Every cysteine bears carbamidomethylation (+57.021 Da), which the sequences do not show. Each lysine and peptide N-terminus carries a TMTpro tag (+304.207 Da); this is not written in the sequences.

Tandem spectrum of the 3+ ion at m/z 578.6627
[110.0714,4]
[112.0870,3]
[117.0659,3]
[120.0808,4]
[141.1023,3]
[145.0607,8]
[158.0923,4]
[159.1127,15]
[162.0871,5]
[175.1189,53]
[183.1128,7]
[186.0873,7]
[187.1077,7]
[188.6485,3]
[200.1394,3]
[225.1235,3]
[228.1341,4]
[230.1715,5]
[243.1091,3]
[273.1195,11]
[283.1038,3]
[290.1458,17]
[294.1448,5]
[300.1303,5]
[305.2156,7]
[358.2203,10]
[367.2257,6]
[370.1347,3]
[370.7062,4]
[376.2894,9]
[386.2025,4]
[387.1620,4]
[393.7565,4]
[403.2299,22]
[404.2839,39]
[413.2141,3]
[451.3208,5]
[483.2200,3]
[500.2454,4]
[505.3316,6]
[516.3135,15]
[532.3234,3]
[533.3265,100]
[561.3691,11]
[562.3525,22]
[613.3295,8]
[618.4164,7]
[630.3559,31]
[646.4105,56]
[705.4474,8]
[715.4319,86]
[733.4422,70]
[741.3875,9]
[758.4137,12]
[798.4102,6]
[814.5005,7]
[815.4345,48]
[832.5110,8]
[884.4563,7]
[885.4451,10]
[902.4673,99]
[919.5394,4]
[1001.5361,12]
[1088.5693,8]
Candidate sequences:
1. VELSVSGQNLLDR (99%)
Elemental formula: C68[13C]7H129N19[15N]2O25; Cleavages seen: 12 of 12; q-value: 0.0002; Protein: Copine-2 (CPNE2, Q96FN4); Taxon: Homo sapiens; Observed mass: 1732.966 Da; Order taken from the database: none
Ions assigned: 175.1189: y1, 290.1458: y2, 403.2299: y3, 516.3135: y4, 630.3559: y5, 758.4137: y6, 815.4345: y7, 902.4673: y8, 1001.5361: y9, 1088.5693: y10, 404.2839: b1, 533.3265: b2, 646.4105: b3, 733.4422: b4, 832.5110: b5, 919.5394: b6, 158.0923: y1-NH3, 273.1195: y2-NH3, 386.2025: y3-NH3, 613.3295: y5-NH3, 741.3875: y6-NH3, 370.7062: y6-H2O++, 798.4102: y7-NH3, 884.4563: y8-H2O, 885.4451: y8-NH3, 715.4319: b4-H2O, 814.5005: b5-H2O, 376.2894: a1, 505.3316: a2, 618.4164: a3, 705.4474: a4, 117.0659: int SG-CO, 145.0607: int SG, 159.1127: int SV-CO, 186.0873: int GQ, 187.1077: int SV, 200.1394: int NL-CO, 228.1341: int NL, 243.1091: int QN, 300.1303: int GQN, 387.1620: int SGQN, 413.2141: int GQNL, 112.0870: imm(R-NH3), 305.2156: tag ion

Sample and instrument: Organism of origin: Homo sapiens. Sample details: material: cells. Digestion was done with trypsin. Dissociation method: HCD.